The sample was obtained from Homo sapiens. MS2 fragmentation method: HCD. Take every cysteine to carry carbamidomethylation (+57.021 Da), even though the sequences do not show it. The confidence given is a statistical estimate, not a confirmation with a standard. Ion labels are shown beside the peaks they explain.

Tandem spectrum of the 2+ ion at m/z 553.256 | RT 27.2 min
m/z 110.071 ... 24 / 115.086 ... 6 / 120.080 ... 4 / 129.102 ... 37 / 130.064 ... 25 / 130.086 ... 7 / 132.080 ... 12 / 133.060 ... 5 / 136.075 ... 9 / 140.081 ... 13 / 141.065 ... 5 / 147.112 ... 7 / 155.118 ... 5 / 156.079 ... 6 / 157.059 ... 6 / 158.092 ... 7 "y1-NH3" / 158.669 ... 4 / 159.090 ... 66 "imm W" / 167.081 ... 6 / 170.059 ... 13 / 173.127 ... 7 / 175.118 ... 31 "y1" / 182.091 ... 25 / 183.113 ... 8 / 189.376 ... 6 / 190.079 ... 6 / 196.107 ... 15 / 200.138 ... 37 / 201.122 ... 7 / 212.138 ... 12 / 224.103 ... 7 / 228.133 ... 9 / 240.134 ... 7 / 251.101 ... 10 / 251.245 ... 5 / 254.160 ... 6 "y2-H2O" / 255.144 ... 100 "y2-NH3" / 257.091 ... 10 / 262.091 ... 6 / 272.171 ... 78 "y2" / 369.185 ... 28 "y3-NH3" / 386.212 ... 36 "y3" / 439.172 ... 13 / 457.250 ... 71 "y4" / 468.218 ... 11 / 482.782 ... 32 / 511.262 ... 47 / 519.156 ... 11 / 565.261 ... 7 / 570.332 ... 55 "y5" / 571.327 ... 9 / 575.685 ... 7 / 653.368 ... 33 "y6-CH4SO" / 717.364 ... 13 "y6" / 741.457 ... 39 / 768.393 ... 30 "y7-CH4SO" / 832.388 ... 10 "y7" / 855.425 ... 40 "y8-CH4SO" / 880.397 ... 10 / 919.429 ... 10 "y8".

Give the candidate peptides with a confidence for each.
WSDM[+15.9949]LANPR (prob. 0.99)